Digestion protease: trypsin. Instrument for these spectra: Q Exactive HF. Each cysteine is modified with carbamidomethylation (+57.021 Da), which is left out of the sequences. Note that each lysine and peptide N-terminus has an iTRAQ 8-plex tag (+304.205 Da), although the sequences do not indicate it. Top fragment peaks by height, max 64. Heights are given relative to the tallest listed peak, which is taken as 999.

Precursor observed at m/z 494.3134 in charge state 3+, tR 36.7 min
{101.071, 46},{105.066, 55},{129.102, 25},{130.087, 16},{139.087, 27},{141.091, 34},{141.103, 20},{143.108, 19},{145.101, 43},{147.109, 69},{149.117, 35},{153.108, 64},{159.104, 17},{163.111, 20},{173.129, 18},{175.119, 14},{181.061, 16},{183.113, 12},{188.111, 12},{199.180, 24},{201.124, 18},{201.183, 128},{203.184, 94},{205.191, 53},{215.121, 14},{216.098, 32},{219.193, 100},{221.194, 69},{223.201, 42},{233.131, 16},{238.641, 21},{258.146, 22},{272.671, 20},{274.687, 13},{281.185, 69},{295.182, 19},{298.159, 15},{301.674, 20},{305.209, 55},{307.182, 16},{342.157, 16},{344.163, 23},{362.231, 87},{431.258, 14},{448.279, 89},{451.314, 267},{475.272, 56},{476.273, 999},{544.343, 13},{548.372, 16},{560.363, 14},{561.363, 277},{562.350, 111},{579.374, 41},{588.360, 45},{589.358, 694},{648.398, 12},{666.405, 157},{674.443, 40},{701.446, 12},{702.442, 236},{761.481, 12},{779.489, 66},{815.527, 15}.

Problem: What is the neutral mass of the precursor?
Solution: The expression (m/z − 1.00728) × 3 evaluates to 1479.918 Da.

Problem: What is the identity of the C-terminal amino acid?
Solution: That is lysine (K).

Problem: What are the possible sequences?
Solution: GNILLSQK (firm)

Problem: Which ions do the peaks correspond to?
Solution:
101.07 imm Q
173.13 LS-CO internal
183.11 LS-H2O internal
201.12 LS internal
216.10 SQ internal
305.21 cleaved tag
362.23 b1
448.28 a2
451.31 y1
476.27 b2
561.36 a3
562.35 y2-NH3
579.37 y2
589.36 b3
648.40 y3-H2O
666.41 y3
674.44 a4
702.44 b4
761.48 y4-H2O
779.49 y4
815.53 b5

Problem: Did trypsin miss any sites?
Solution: None present.